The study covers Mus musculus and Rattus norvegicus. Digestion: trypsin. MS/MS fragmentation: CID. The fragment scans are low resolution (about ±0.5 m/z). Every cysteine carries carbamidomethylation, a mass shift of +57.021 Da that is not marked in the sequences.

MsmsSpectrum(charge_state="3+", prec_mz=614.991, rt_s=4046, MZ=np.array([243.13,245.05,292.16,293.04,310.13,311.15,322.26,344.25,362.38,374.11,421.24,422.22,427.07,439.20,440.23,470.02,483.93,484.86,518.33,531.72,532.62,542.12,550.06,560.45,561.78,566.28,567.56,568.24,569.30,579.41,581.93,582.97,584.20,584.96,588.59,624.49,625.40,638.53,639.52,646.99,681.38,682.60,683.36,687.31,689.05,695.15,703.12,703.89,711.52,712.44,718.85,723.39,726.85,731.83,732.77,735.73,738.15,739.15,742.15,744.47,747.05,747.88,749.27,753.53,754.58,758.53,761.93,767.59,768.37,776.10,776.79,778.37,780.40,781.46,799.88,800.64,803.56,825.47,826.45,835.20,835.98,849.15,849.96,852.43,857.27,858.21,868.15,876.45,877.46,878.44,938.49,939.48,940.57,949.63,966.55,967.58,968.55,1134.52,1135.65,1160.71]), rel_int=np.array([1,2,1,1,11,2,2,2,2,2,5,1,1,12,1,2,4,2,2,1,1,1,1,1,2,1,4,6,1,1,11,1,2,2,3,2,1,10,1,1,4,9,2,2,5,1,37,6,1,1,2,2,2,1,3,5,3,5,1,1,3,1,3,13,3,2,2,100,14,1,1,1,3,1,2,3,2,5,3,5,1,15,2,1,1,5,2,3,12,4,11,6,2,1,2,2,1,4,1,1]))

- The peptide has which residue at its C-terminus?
  Residue: lysine (K).

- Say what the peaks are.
  310.13,y2
322.26,b5^2
374.11,b3
421.24,y3-H2O
422.22,y3-H2O 13C
439.20,y3
440.23,y3 13C
483.93,b8^2
568.24,y4
569.30,y4 13C
581.93,b10^2
638.53,b11^2
681.38,y5
703.12,b12^2
767.59,b13^2
780.40,y6
781.46,y6 13C
799.88,y13^2
849.15,b14^2
877.46,y7
878.44,y7 13C
938.49,a8

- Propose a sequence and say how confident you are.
  M(ox)D(-h2o)ELRPLIPVLEEYK, 0.85; or anything else, 0.15

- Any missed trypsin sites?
  No missed cleavages.